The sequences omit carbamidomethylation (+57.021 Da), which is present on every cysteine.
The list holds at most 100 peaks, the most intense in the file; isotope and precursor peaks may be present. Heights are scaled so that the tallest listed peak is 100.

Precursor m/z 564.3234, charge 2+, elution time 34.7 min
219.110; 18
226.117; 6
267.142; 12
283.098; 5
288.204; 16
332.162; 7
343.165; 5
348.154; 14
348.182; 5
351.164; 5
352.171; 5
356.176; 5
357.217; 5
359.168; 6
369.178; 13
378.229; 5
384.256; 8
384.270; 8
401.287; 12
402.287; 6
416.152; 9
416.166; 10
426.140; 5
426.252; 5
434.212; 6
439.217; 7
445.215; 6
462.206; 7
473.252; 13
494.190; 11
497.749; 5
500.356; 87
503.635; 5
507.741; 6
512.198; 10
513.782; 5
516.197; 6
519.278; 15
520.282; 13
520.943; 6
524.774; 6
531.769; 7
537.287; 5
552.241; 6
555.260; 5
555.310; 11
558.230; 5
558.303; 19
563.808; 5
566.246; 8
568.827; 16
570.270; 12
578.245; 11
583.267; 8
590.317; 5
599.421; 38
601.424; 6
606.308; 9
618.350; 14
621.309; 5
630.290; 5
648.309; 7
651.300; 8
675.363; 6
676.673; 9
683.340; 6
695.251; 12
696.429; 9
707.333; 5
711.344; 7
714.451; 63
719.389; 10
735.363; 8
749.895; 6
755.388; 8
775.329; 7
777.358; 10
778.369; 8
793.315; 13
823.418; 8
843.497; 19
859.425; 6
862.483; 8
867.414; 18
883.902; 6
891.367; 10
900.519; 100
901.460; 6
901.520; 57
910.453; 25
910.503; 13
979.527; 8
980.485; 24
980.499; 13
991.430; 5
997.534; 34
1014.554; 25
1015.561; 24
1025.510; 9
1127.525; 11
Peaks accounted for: 267.142 (b3-H2O+); 288.204 (y2+); 384.256 (y3-NH3+); 401.287 (y3+); 402.287 (y3+ M+1); 500.356 (y4+); 512.198 (b5-NH3+); 555.310 (p-H2O++); 599.421 (y5+); 696.429 (y6-H2O+); 714.451 (y6+); 823.418 (b8-NH3+); 843.497 (y7+); 900.519 (y8+); 901.520 (y8+ M+1); 997.534 (y9-NH3+); 1014.554 (y9+); 1015.561 (y9+ M+1)
Top candidate: LNGEDVVILR [0.99]
PTMs: none; Elemental formula: C49H86N14O16; Calculated mass: 1126.6346 Da; Precursor mass error: -2.1 ppm; Cleavages seen: 8 of 9; Taxon: Caulobacter vibrioides; Neutral mass: 1126.632 Da; Stretches of unproven order: L9-R10

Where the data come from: Sample species: Caulobacter vibrioides NA1000. Washed cell pellets lysed by pressure disruption with 0.01% SDS; FASP with DTT/iodoacetamide and overnight trypsin digestion; nanoElute C18 25 cm nano-LC coupled to timsTOF Pro, DDA-PASEF, Mascot search. Sample conditions: strain: NA1000; material: whole cells. The protease here was trypsin. The mass spectrometer used for acquisition was timsTOF Pro.